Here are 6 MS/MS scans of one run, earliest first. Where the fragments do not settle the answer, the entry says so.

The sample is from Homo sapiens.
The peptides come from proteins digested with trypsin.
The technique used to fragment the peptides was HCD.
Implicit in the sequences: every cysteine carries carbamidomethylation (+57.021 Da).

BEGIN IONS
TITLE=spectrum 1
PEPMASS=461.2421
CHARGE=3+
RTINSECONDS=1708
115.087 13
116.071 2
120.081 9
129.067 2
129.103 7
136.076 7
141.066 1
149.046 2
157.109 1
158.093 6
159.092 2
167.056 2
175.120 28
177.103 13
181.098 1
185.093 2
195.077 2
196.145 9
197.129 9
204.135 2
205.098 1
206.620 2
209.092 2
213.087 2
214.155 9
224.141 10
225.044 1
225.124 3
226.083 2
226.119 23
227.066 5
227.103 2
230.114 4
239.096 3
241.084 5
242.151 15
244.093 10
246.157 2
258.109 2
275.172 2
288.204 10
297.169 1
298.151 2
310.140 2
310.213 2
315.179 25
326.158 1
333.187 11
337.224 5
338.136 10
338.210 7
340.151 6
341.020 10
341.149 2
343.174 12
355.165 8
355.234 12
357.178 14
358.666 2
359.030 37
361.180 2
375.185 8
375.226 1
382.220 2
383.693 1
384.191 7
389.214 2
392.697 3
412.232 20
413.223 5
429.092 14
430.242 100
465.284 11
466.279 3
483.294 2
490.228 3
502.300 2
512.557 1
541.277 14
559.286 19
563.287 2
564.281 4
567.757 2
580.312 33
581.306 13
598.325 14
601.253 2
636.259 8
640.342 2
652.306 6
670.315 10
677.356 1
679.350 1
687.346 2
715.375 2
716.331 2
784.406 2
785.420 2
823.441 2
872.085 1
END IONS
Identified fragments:
175.120	y1 +R
246.157	y2 +A
333.187	y3 +S
430.242	y4 +P
559.286	y5 +E
687.346	y6 +Q
784.406	y7 +P
392.697	y7++
242.151	b2 +QL
355.234	b3 +L
483.294	b4 +Q
598.325	b5 +D
823.441	b7 +PQ
157.109	y1-H2O
158.093	y1-NH3
315.179	y3-H2O
412.232	y4-H2O
206.620	y4-H2O++
541.277	y5-H2O
670.315	y6-NH3
383.693	y7-H2O++
384.191	y7-NH3++
224.141	b2-H2O
225.124	b2-NH3
337.224	b3-H2O
338.210	b3-NH3
465.284	b4-H2O
580.312	b5-H2O
677.356	b6-H2O
214.155	a2
185.093	internal PS
209.092	internal EP-H2O
213.087	internal DP
226.119	internal PQ
227.103	internal EP
230.114	internal QE-CO
244.093	internal QD
258.109	internal QE
341.149	internal QDP
355.165	internal PQE
357.178	internal LQD
Potential peptides:
#1 QLLQDPQEPSAR (very high)
Modified residues: none | Chemical formula: C58H96N18O21 | Monoisotopic mass: 1380.6997 Da | Matched intensity: 61% | Taxon: Homo sapiens

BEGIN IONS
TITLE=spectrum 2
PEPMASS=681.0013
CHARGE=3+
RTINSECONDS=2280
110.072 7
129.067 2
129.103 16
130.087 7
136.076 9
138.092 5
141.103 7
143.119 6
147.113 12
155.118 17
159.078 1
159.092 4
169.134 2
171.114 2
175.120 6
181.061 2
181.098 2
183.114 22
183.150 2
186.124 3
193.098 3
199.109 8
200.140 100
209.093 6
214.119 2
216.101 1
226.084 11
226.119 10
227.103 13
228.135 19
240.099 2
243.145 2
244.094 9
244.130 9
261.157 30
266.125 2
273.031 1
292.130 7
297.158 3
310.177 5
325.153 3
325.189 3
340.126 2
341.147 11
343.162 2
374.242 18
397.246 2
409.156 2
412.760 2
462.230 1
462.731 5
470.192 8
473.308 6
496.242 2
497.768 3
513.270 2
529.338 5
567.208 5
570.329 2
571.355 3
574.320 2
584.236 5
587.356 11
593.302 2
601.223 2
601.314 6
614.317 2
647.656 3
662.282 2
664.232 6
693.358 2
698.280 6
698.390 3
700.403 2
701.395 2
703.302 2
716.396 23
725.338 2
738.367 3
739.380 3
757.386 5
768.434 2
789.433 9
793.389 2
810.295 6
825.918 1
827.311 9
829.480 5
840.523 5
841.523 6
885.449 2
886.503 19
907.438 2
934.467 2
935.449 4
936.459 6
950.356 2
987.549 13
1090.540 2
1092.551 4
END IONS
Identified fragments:
147.113	y1 +K
261.157	y2 +N
374.242	y3 +I
473.308	y4 +V
587.356	y5 +N
716.396	y6 +E
829.480	y7 +L
886.503	y8 +G
987.549	y9 +T
907.438	y16++
228.135	b2 +NL
325.189	b3 +P
129.103	y1-H2O
130.087	y1-NH3
243.145	y2-H2O
244.130	y2-NH3
570.329	y5-NH3
698.390	y6-H2O
200.140	a2
143.119	internal GL-CO
159.078	internal TG
171.114	internal GL
186.124	internal NV-CO
199.109	internal PE-CO
209.093	internal PE-H2O
214.119	internal NV
216.101	internal EN-CO
226.084	internal EN-H2O
227.103	internal PE
244.094	internal EN
325.153	internal ENV-H2O
341.147	internal PEN
343.162	internal ENV
470.192	internal PENE
584.236	internal PENEN
698.280	internal PENENN
Potential peptides:
#1 NLPENENNETGLENVINK (very high)
Modified residues: none | Chemical formula: C84H137N25O34 | Monoisotopic mass: 2039.9760 Da | Matched intensity: 61% | Taxon: Homo sapiens

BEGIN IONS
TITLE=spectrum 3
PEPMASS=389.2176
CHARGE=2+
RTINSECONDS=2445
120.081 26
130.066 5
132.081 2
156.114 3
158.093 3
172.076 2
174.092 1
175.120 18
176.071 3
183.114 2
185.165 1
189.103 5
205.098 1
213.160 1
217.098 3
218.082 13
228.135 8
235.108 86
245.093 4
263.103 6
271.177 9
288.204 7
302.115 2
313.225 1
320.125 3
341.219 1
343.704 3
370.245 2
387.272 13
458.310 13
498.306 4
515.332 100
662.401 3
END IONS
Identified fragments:
175.120	y1 +R
288.204	y2 +L
387.272	y3 +V
458.310	y4 +A
515.332	y5 +G
662.401	y6 +F
263.103	b2 +N[+0.9840]F
320.125	b3 +G
158.093	y1-NH3
271.177	y2-NH3
370.245	y3-NH3
498.306	y5-NH3
245.093	b2-H2O
302.115	b3-H2O
235.108	a2
185.165	internal VL-CO
205.098	internal FG
213.160	internal VL
228.135	internal GAV
341.219	internal GAVL
120.081	Imm-F
Potential peptides:
#1 N[+0.9840]FGAVLR (very high)
Modified residues: deamidation on N1 | Chemical formula: C35H56N10O10 | Monoisotopic mass: 776.4181 Da | Matched intensity: 88% | Taxon: Homo sapiens

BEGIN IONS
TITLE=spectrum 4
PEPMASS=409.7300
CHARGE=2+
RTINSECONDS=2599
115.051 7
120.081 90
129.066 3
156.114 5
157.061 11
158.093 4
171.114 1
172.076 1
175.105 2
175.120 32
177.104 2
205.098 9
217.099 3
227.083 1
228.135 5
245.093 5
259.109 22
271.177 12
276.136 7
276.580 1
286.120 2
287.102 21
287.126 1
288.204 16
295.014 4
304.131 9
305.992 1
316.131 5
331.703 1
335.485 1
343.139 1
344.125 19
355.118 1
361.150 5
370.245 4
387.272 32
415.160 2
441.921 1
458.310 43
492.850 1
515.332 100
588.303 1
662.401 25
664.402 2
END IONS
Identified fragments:
175.120	y1 +R
288.204	y2 +L
387.272	y3 +V
458.310	y4 +A
515.332	y5 +G
662.401	y6 +F
331.703	y6++
157.061	b1 +[+42.0106]-N
304.131	b2 +F
361.150	b3 +G
158.093	y1-NH3
271.177	y2-NH3
370.245	y3-NH3
286.120	b2-H2O
287.102	b2-NH3
343.139	b3-H2O
344.125	b3-NH3
415.160	b4-NH3
129.066	a1
276.136	a2
171.114	internal AV
177.104	internal FG-CO
205.098	internal FG
228.135	internal GAV
120.081	Imm-F
Potential peptides:
#1 [+42.0106]-NFGAVLR (very high)
Modified residues: acetylation on the N-terminus | Chemical formula: C37H59N11O10 | Monoisotopic mass: 817.4446 Da | Matched intensity: 87% | Taxon: Homo sapiens

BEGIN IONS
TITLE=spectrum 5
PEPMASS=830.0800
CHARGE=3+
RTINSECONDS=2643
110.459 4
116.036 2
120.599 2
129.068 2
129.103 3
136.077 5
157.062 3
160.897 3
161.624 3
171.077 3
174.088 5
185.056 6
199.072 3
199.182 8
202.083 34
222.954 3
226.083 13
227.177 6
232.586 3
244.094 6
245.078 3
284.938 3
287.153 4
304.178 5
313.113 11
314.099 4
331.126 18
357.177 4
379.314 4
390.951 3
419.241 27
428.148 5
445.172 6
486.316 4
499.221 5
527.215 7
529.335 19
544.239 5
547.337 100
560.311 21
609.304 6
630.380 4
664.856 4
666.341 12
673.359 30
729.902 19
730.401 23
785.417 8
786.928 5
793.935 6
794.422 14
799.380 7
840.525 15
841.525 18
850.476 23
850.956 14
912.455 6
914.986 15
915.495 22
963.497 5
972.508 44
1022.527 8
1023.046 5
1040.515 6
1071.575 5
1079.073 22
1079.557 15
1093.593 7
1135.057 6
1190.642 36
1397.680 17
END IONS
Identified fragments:
547.337	y4
560.311	y9++
673.359	y11++ +PE
729.902	y12++ +L
793.935	y13++ +Q
850.476	y14++ +L
914.986	y15++ +E
972.508	y16++ +D
1079.073	y18++ +NV
202.083	b2 +NS
331.126	b3 +E
445.172	b4 +N
544.239	b5 +V
129.103	y1-H2O
664.856	y11-NH3++
785.417	y13-NH3++
963.497	y16-H2O++
1135.057	y19-NH3++
185.056	b2-NH3
313.113	b3-H2O
314.099	b3-NH3
428.148	b4-NH3
527.215	b5-NH3
174.088	a2
226.083	internal EN-H2O
244.094	internal EN
245.078	internal DE
304.178	internal FR
730.401	y12++ isotope
915.495	y15++ isotope
Potential peptides:
#1 NSENVDELQLPEGFRPDFRPK with an M+1 precursor (moderate)
#2 NSENVDELQ[+0.9840]LPEGFRPDFRPK (very low)
The extra dalton could be deamidation or an isotope peak.
Taxon: Homo sapiens

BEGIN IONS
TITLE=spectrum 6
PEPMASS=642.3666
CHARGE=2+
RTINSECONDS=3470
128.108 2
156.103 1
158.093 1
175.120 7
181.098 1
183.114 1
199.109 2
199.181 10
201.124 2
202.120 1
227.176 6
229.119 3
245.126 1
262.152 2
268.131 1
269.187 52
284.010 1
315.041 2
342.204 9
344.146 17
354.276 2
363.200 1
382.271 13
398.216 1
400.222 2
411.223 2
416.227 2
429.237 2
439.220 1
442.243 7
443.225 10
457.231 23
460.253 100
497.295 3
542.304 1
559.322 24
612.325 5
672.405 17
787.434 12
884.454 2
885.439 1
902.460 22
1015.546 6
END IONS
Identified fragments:
175.120	y1 +R
262.152	y2 +S
363.200	y3 +T
460.253	y4 +P
559.322	y5 +V
672.405	y6 +L
787.434	y7 +D
902.460	y8 +D
1015.546	y9 +L
156.103	b1 +[+42.0106]-L
269.187	b2 +L
382.271	b3 +L
497.295	b4 +D
612.325	b5 +D
158.093	y1-NH3
245.126	y2-NH3
442.243	y4-H2O
443.225	y4-NH3
884.454	y8-H2O
885.439	y8-NH3
128.108	a1
354.276	a3
181.098	internal PT-H2O
199.109	internal PT
199.181	internal LL-CO
201.124	internal LD-CO
227.176	internal LL
229.119	internal LD
342.204	internal LLD
344.146	internal LDD
457.231	internal LLDD
Potential peptides:
#1 [+42.0106]-LLLDDLVPTSR (very high)
Modified residues: acetylation on the N-terminus | Chemical formula: C57H98N14O19 | Monoisotopic mass: 1282.7133 Da | Matched intensity: 95% | Taxon: Homo sapiens